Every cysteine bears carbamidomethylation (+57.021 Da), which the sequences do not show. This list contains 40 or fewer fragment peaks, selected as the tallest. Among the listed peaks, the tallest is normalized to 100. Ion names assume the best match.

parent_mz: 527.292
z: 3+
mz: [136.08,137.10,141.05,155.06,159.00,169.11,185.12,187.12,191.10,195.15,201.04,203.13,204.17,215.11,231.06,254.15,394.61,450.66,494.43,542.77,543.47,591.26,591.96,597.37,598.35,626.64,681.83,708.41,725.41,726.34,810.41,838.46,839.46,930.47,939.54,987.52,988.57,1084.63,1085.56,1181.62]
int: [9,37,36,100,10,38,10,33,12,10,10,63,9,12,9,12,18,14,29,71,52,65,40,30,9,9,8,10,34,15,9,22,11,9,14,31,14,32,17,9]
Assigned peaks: 155.06 y1 +K(+8); 254.15 y2 +V; 987.52 y8; 1084.63 y9 +P; 542.77 y9++; 1181.62 y10 +P; 591.26 y10++; 394.61 y10+++; 626.64 y11++ +A; 450.66 y12+++ +P; 231.06 b2 +VM; 137.10 y1-H2O; 203.13 a2; 494.43 y8++ or y13+++; 159.00 imm. W; 988.57 y8 isotope; 1085.56 y9 isotope
Top candidate: VMPAPPPK(+8)ENAWVK(+8), 0.99
PTMs: a heavy SILAC label on K8 and a heavy SILAC label on K14
Monoisotopic mass: 1578.8563 Da
Intensity explained: 55%
Organism: Homo sapiens
Measured neutral mass: 1578.854 Da

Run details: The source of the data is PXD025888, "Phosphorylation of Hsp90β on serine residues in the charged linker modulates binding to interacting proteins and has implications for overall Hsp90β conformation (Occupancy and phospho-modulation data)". This sample is of Homo sapiens origin. Mass spectrometer used: Orbitrap Fusion. Low-resolution MS/MS; allow 0.5 m/z on fragment masses.